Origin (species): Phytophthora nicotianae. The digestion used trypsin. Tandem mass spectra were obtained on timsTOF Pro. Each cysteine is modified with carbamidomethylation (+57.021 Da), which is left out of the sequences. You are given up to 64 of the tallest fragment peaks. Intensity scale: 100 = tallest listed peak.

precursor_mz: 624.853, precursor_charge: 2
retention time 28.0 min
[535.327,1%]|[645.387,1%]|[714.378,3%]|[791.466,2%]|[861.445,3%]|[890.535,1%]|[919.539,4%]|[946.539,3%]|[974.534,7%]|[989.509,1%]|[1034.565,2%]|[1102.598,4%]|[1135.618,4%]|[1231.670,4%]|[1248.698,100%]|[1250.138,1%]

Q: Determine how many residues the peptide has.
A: It contains 10 residues.

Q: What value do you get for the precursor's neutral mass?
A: First m/z − 1.00728, then × 2: 1247.691 Da.

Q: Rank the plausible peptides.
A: ITDIRDFLQK [0.99]

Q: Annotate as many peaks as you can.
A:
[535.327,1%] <y4>|[645.387,1%] <unknown>|[714.378,3%] <b6>|[791.466,2%] <unknown>|[861.445,3%] <b7>|[890.535,1%] <unknown>|[919.539,4%] <y7>|[946.539,3%] <a8>|[974.534,7%] <b8>|[989.509,1%] <unknown>|[1034.565,2%] <y8>|[1102.598,4%] <b9>|[1135.618,4%] <y9>|[1231.670,4%] <unknown>|[1248.698,100%] <p>|[1250.138,1%] <unknown>

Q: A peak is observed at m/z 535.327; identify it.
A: m/z 535.327 represents y4, namely the last 4 residues (FLQK), charge 1+.